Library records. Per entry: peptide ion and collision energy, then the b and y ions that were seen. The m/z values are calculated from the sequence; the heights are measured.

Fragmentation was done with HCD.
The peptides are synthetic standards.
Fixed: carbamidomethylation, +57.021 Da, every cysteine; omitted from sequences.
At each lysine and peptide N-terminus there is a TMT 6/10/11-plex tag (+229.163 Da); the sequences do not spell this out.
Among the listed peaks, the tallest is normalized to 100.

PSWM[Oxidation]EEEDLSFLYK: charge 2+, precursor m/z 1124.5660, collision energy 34
376.28	100	y1
414.26	36	b2
539.34	78	y2
600.33	35	b3
652.42	45	y3
747.37	6	b4
799.49	23	y4
876.41	7	b5
886.52	23	y5
999.61	43	y6
1005.45	8	b6
1114.63	15	y7
1134.50	7	b7
1243.68	9	y8
1249.52	14	b8
1501.76	5	y10
1709.79	4	b12

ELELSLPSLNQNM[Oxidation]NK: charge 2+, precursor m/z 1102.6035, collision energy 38
359.21	73	b1
376.28	28	y1
472.30	39	b2
490.32	23	y2
601.34	100	b3
637.35	3	y3
645.84	2	y9^2
714.42	48	b4
751.40	4	y4
801.46	80	b5
879.46	2	y5
914.54	30	b6
993.50	3	y6
1011.59	2	b7
1098.62	4	b8
1211.71	2	b9
1290.67	10	y9
1325.75	2	b10
1403.75	1	y10
1453.81	1	b11

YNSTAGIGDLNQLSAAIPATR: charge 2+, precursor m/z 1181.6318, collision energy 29
175.12	17	y1
276.17	4	y2
347.20	3	y3
393.23	27	b1
444.26	100	y4
507.28	21	b2
557.34	13	y5
594.31	16	b3
628.38	11	y6
695.36	27	b4
699.41	10	y7
766.39	35	b5
786.45	20	y8
823.41	30	b6
899.53	10	y9
936.50	41	b7
1027.59	7	y10
1108.55	57	b9
1141.63	13	y11
1221.63	11	b10
1254.72	57	y12
1335.67	8	b11
1369.74	8	y13
1426.76	37	y14
1463.73	11	b12
1539.85	7	y15
1576.82	8	b13
1596.87	24	y16
1663.85	4	b14
1667.91	14	y17
1734.89	3	b15
1768.96	6	y18
1805.92	11	b16
1855.99	6	y19
1919.01	17	b17
1970.03	7	y20